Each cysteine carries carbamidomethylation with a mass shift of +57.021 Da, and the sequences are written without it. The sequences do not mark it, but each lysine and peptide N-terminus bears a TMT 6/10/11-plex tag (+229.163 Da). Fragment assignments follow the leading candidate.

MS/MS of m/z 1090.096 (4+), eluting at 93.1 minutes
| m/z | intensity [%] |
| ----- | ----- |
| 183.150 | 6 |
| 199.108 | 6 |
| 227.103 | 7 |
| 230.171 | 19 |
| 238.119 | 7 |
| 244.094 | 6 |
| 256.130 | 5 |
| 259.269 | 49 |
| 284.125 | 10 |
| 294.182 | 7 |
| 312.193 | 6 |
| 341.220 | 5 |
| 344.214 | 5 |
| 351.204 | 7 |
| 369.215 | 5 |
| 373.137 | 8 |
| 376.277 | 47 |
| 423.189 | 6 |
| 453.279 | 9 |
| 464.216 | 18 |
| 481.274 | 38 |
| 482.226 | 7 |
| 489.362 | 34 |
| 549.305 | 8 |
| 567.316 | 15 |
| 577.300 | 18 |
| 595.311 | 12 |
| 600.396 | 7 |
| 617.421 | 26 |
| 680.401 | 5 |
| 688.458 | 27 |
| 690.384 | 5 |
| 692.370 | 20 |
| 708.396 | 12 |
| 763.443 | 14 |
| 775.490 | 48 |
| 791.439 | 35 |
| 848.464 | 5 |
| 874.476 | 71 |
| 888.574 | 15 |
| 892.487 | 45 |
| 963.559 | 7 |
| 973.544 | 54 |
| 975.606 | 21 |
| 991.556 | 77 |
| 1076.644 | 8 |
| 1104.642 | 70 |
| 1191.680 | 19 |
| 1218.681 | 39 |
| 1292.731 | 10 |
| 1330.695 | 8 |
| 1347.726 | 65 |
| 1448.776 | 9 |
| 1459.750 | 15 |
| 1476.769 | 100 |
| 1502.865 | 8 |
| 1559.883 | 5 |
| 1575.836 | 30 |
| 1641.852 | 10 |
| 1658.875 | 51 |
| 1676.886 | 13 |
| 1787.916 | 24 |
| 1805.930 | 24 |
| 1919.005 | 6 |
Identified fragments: 199.11 int(PT) | 227.10 int(PE) | 230.17 cleaved tag | 238.12 int(GPT-H2O) | 244.09 int(NE) | 256.13 int(GPT) | 284.13 int(PEG) | 294.18 int(PTI-H2O) | 312.19 int(PTI) | 344.21 b1 | 369.22 int(GPTI) | 373.14 int(NEE) | 376.28 y1 | 453.28 a2 | 481.27 b2 | 482.23 int(PEGPT) | 489.36 y2 | 595.31 int(PEGPTI) | 600.40 y3-NH3 | 617.42 y3 | 688.46 y4 | 692.37 b4 | 763.44 a5 | 775.49 y5 | 791.44 b5 | 874.48 b6-H2O | 888.57 y6 | 892.49 b6 | 963.56 a7 | 973.54 b7-H2O | 975.61 y7 | 991.56 b7 | 1076.64 a8 | 1104.64 b8 | 1191.68 y9 | 1218.68 b9 | 1292.73 y10 | 1330.70 b10-NH3 | 1347.73 b10 | 1448.78 a11 | 1459.75 b11-NH3 | 1476.77 b11 | 1502.87 y12 | 1559.88 y13 | 1575.84 b12 | 1658.88 b13-H2O | 1676.89 b13 | 1787.92 b14-H2O | 1805.93 b14 | 1919.01 b15
Match: NHPNVTVINEEVTEIPEGPTIIATGPLTSESLSAQLK (prob. 99%)
Modifications: only the fixed ones
Elemental formula: C186[13C]8H320N46[15N]2O64
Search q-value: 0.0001
Protein: Methylenetetrahydrofolate--tRNA-(uracil-5-)-methyltransferase TrmFO (trmFO, P39815)
Position in protein: 112-148
Protein's organism: Bacillus subtilis
Precursor neutral mass: 4356.355 Da
Stretches of unproven order: P3-N4, P16-T24, P26-L27, S29-E30

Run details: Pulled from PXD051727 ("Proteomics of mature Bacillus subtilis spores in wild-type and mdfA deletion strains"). The origin of the sample is Bacillus subtilis PY79. Sample conditions: strain: PY79; material: mature spores; extract: high pH reversed-phase peptide fraction; fraction: 4. Protease for the digest: trypsin. The instrument was Orbitrap Fusion.